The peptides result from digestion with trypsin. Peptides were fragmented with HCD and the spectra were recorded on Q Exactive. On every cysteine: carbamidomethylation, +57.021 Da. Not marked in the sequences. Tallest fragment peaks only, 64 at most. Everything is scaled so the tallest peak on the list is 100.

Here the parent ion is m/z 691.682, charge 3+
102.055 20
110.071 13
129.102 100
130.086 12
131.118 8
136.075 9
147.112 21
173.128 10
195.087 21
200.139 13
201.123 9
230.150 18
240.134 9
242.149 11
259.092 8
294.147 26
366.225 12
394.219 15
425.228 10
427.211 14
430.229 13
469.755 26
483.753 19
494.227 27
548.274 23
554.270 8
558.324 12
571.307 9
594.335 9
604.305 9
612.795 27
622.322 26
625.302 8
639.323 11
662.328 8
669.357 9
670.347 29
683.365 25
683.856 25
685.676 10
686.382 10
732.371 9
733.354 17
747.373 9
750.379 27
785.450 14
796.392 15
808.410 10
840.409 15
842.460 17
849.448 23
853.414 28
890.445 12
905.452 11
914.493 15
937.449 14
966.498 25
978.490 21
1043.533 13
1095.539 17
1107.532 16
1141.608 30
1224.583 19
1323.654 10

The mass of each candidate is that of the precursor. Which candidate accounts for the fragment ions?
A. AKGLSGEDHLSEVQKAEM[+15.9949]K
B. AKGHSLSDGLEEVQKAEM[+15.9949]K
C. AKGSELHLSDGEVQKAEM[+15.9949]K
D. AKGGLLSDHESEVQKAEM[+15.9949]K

Option B, AKGHSLSDGLEEVQKAEM[+15.9949]K.

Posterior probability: 0.99
Ions assigned:
102.055,imm E
110.071,imm H
129.102,y1-H2O
130.086,y1-NH3
147.112,y1
173.128,int. SL-CO
195.087,int. GH
200.139,b2
201.123,int. SL
230.150,y2-CH4SO
240.134,b3-NH3
259.092,int. EE
294.147,y2
366.225,a4
394.219,b4
425.228,y7^2
427.211,b9^2
430.229,y4-CH4SO
483.753,b10^2
494.227,y4
548.274,b11^2
554.270,y9^2
558.324,y5-CH4SO
594.335,b6
604.305,y5-H2O
612.795,b12^2
622.322,y5
625.302,y17^3
639.323,y11^2
662.328,b13^2
670.347,prec-CH4SO^3
685.676,prec-H2O^3
686.382,y6-CH4SO
732.371,y6-H2O
733.354,y6-NH3
750.379,y6
785.450,y7-CH4SO
796.392,b8
808.410,y15-CH4SO^2
840.409,y15^2
849.448,y7
853.414,b9
890.445,b17^2
905.452,y17-CH4SO^2
914.493,y8-CH4SO
937.449,y17^2
966.498,b10
978.490,y8
1043.533,y9-CH4SO
1095.539,b11
1107.532,y9
1224.583,b12
1323.654,b13